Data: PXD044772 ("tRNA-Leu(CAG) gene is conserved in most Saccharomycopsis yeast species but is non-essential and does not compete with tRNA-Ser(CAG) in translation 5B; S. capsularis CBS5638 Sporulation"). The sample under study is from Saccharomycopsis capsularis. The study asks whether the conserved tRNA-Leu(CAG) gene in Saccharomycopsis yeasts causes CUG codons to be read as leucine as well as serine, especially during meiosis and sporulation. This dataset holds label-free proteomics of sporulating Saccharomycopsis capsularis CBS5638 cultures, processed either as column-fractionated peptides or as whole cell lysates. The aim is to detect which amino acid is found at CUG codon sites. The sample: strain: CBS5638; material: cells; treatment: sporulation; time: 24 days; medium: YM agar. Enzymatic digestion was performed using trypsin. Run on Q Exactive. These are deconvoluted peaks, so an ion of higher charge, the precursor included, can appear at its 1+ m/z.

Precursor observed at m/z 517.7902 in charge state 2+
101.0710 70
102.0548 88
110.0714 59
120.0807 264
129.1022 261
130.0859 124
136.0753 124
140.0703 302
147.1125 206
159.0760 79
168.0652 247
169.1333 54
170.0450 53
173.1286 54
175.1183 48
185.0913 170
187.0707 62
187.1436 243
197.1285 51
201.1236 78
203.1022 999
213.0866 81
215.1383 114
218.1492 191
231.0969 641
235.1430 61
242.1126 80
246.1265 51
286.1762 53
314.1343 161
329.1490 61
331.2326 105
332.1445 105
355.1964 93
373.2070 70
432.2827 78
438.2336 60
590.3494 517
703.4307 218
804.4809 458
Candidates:
- TETLLDKSK | 0.99
Mods: none | Chemical formula: C44H79N11O17 | Mass error: +0.3 ppm | Explained intensity: 62% | Bonds covered: 4 of 8 | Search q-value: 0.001 | Protein: Hydroxymethylglutaryl-CoA synthase (DASC09_005940, A0AAV5QFY5) | Location: 83-91 | Termini: one end was not made by the enzyme | Stretches of unproven order: T1-E2, L5-S8
Peak identities: 203.1022: a(2); 231.0969: b(2); 590.3494: y(5); 804.4809: y(7); 129.1022: y(1)-H2O; 187.1436: TL-CO internal; 703.4307: y(6); 147.1125: y(1); 314.1343: b(3)-H2O; 130.0859: y(1)-NH3; 215.1383: TL internal; 332.1445: b(3); 102.0548: immonium E; 213.0866: b(2)-H2O; 197.1285: TL-H2O internal